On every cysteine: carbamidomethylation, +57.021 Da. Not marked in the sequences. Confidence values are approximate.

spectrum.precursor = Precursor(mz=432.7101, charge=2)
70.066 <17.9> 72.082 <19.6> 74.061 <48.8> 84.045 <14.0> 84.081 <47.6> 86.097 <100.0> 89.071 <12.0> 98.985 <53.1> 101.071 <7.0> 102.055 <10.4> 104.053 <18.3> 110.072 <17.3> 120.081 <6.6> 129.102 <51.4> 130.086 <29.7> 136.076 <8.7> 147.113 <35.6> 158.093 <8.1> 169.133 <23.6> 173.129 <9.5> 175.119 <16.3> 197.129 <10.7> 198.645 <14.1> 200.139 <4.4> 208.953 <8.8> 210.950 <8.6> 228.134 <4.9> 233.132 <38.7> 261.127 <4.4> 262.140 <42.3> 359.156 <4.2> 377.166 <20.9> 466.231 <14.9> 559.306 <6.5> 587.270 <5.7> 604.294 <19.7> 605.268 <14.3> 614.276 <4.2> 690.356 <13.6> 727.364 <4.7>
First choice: M(+15.99)INIDDK
Certainty: 0.99
Mods: oxidation on M1
Chemical formula: C35H61N9O14S
Monoisotopic mass: 863.4059 Da
Mass error: -0.3 ppm
Explained intensity: 54%
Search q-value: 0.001
Protein match: Putative rab-2,4,14 (G4VRU0)
Peak assignments:
70.066 <17.9>[unassigned] 72.082 <19.6>[unassigned] 74.061 <48.8>[unassigned] 84.045 <14.0>[unassigned] 84.081 <47.6>[imm K-NH3] 86.097 <100.0>[imm L/I] 89.071 <12.0>[unassigned] 98.985 <53.1>[unassigned] 101.071 <7.0>[unassigned] 102.055 <10.4>[unassigned] 104.053 <18.3>[imm M] 110.072 <17.3>[unassigned] 120.081 <6.6>[unassigned] 129.102 <51.4>[y1-H2O] 130.086 <29.7>[y1-NH3] 136.076 <8.7>[unassigned] 147.113 <35.6>[y1] 158.093 <8.1>[unassigned] 169.133 <23.6>[unassigned] 173.129 <9.5>[unassigned] 175.119 <16.3>[unassigned] 197.129 <10.7>[b2-CH4SO] 198.645 <14.1>[unassigned] 200.139 <4.4>[unassigned] 208.953 <8.8>[unassigned] 210.950 <8.6>[unassigned] 228.134 <4.9>[unassigned] 233.132 <38.7>[a2] 261.127 <4.4>[b2] 262.140 <42.3>[y2] 359.156 <4.2>[y3-H2O] 377.166 <20.9>[y3] 466.231 <14.9>[unassigned] 559.306 <6.5>[unassigned] 587.270 <5.7>[y5-NH3] 604.294 <19.7>[y5] 605.268 <14.3>[unassigned] 614.276 <4.2>[unassigned] 690.356 <13.6>[unassigned] 727.364 <4.7>[unassigned]

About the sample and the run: Biological source: Schistosoma mansoni. Conditions of this sample: material: esophageal fragment; time: adult, 45 days after mouse infection. Cleavage enzyme: trypsin.